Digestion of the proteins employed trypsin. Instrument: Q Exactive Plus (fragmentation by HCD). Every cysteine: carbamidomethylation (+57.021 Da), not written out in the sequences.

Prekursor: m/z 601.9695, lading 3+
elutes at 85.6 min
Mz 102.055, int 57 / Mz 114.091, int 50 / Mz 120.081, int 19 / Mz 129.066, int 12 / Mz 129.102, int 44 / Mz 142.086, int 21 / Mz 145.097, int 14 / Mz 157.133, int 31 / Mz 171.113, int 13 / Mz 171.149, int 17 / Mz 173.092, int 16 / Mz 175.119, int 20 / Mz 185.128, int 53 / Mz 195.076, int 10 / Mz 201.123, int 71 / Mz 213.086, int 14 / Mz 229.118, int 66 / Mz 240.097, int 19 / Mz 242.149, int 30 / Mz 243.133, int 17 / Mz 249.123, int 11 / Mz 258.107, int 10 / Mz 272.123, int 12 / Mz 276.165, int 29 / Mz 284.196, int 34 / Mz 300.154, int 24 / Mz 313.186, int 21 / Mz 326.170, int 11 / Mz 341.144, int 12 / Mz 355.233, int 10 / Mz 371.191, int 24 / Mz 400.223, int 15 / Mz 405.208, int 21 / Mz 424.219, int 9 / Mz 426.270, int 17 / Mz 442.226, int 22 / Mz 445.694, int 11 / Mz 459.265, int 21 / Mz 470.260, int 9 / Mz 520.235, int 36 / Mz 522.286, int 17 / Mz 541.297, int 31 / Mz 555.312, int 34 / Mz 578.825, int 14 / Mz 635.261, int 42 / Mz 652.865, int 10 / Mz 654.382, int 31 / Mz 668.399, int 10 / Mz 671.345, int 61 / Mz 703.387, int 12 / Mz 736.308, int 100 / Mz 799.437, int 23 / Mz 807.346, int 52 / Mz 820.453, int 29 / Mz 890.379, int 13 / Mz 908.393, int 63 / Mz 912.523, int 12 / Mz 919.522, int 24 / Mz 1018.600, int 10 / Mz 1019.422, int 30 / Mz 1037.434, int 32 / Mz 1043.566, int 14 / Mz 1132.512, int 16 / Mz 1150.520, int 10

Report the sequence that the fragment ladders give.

The precursor has m/z 601.9695 and charge 3+, which gives a neutral mass of 1802.887 Da.

The y-ion series, read from the C-terminus, with a start of 19.018 (water plus a proton):
y1 175.119: +156.101 = R
y2 276.165: +101.046 = T
y3 405.208: +129.043 = E
y4 520.235: +115.027 = D
y5 635.261: +115.026 = D
y6 736.308: +101.047 = T
y7 807.346: +71.038 = A
y8 908.393: +101.047 = T
y9 1037.434: +129.041 = E
y10 1150.520: +113.086 = L/I
From: last y ion; to: whole peptide (MH+); difference: 653.37 = an unread stretch

b ladder, read from the N-terminal end, beginning with a proton (1.007):
b2 229.118: +228.111 = a gap that fits D + L/I, or E + V, or M + P (order open)
b3 300.154: +71.036 = A
b4 371.191: +71.037 = A
b5 470.260: +99.069 = V
b6 541.297: +71.037 = A
b7 654.382: +113.085 = L/I

That gives <228.111>AAVALLETATDDETR; these steps do not settle the rest. L = Leu or Ile.

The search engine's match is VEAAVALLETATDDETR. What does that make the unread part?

VE weighs 228.111, for the gap of 228.111.
The peptide's calculated mass is 1802.890 Da.

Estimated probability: 0.99
Peaks accounted for: y1 at 175.119 | y2 at 276.165 | y3 at 405.208 | y4 at 520.235 | y5 at 635.261 | y6 at 736.308 | y7 at 807.346 | y8 at 908.393 | y9 at 1037.434 | y10 at 1150.520 | b2 at 229.118 | b3 at 300.154 | b4 at 371.191 | b5 at 470.260 | b6 at 541.297 | b7 at 654.382 | y8-H2O at 890.379 | y8-H2O++ at 445.694 | y9-H2O at 1019.422 | y10-H2O at 1132.512 | a2 at 201.123 | int. TA-CO at 145.097 | int. AL-CO at 157.133 | int. AV at 171.113 | int. TA at 173.092 | int. AL at 185.128 | int. AAV at 242.149 | int. LE at 243.133 | int. EAA at 272.123 | int. VAL at 284.196 | int. AAVA at 313.186 | int. AVAL at 355.233 | E immonium at 102.055